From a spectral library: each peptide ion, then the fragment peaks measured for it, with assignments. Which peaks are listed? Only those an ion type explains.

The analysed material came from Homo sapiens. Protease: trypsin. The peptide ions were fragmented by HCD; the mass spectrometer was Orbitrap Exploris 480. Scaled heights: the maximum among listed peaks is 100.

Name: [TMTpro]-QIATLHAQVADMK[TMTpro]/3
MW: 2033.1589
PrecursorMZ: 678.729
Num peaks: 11
110.071 100 imm. H
305.215 45 whole tag
433.273 7 b1
434.257 9 y5^2
451.320 49 y1
520.313 6 b7^2
546.359 5 b2
617.397 6 b3
718.445 6 b4
768.425 5 y4
831.526 9 b5
Conf.: firm

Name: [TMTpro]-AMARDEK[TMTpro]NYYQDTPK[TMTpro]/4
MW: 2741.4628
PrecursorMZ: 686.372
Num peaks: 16
112.087 10 imm. R-17
136.076 39 imm. Y
274.690 16 y2^2
305.215 44 whole tag
376.252 12 b1
425.232 8 b5^2
451.320 72 y1
507.292 10 b2
548.372 100 y2
649.419 27 y3
698.691 32 b12^3
764.448 16 y4
832.430 10 b5-17
961.469 7 b6-17
978.502 9 b6
1047.531 15 b12^2
Conf.: firm

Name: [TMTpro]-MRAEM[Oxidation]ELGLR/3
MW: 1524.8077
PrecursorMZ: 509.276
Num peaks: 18
112.087 24 imm. R-17
158.092 31 y1-17
175.119 100 y1
271.176 10 y2-17
305.214 38 whole tag
328.198 12 y3-17
345.224 19 y3
436.256 14 b1
458.308 40 y4
487.943 40 precursor-64^3
569.339 8 y5-18
575.328 17 b2-17
587.350 20 y5
646.368 14 b3-17
670.388 28 y6-64
775.406 8 b4-17
799.430 13 y7-64
870.467 30 y8-64
Conf.: firm

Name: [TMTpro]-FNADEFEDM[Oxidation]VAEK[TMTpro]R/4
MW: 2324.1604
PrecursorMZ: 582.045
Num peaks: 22
112.087 3 imm. R-17
120.081 100 imm. F
158.093 3 y1-17
175.119 15 y1
187.071 4 internal AD
217.082 5 internal DE-28
245.077 8 internal DE
304.214 9 y2^2
305.215 30 whole tag
424.288 8 a1
452.283 37 b1
538.328 6 a2
552.820 10 y7-64^2
566.326 48 b2
584.819 5 y7^2
609.371 4 a3
617.342 17 y8-64^2
637.363 11 b3
649.340 4 y8^2
752.389 20 b4
790.474 3 y4-17
881.432 12 b5
Conf.: firm

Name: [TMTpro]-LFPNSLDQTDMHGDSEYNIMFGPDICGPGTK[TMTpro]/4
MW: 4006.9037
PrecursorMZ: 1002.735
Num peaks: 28
110.071 31 imm. H
120.081 58 imm. F
136.076 61 imm. Y
155.082 33 internal GP
185.092 14 internal PD-28
212.103 14 internal PN
213.087 65 internal PD
270.108 61 internal GPD
305.215 19 whole tag
353.725 24 y4^2
417.175 13 internal FGPD
418.299 82 b1
451.320 90 y1
537.372 23 a2
552.367 27 y2
565.366 92 b2
596.322 17 y9^2
609.388 37 y3
706.441 85 y4
763.462 70 y5
776.467 12 b4
866.473 100 y6
880.936 13 b13^2
1037.980 19 b16-17^2
1046.486 38 b16^2
1091.604 25 b7
1128.016 26 b17^2
1185.038 42 b18^2
Conf.: firm